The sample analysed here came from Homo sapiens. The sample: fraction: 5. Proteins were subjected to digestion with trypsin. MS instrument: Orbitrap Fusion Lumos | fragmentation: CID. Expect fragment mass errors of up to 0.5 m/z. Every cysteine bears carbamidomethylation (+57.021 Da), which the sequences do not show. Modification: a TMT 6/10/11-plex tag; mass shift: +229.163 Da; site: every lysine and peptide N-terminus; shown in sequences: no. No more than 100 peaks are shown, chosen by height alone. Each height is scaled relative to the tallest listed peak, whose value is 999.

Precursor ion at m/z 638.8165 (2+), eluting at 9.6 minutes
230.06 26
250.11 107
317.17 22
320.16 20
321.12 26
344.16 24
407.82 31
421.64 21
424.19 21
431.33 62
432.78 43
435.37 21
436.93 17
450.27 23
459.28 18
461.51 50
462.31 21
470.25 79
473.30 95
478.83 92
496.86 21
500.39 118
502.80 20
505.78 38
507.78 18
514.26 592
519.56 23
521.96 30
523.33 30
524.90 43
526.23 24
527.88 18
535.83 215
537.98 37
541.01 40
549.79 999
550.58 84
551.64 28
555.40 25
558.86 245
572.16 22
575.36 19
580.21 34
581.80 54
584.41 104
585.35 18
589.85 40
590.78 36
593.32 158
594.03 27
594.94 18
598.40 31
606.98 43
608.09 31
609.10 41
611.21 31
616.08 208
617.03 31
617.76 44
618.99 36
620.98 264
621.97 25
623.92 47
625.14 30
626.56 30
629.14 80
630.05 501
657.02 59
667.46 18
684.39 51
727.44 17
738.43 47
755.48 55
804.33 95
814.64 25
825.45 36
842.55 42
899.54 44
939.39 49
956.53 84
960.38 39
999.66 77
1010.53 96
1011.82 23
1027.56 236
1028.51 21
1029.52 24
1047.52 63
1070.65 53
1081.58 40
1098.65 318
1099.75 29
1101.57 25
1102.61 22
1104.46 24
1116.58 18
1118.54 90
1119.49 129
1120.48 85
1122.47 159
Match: SRPNASGGAAC (confidence 99%)
Mods: only the fixed ones
Chemical formula: C47[13C]4H86N17[15N]O18S
Calculated mass: 1275.6193 Da
Backbone bonds with an ion: 9 of 10
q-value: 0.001
Protein: 2',5'-phosphodiesterase 12 (PDE12, Q6L8Q7)
Observed mass: 1275.618 Da
Cleavage: one end was not made by the enzyme
Fragment annotation: 250.11 [y(2)], 317.17 [b(1)], 321.12 [y(3)], 473.30 [b(2)], 478.83 [b(8)(2+)], 514.26 [b(9)(2+)], 549.79 [b(10)(2+)], 593.32 [y(7)], 630.05 [precursor-H2O(2+)], 684.39 [b(4)], 738.43 [b(5)-NH3], 755.48 [b(5)], 804.33 [y(9)], 825.45 [b(6)-NH3], 842.55 [b(6)], 899.54 [b(7)], 956.53 [b(8)], 960.38 [y(10)], 1010.53 [b(9)-NH3], 1027.56 [b(9)], 1028.51 [b(9) isotope], 1070.65 [a(10)], 1081.58 [b(10)-NH3], 1098.65 [b(10)], 1099.75 [b(10) isotope]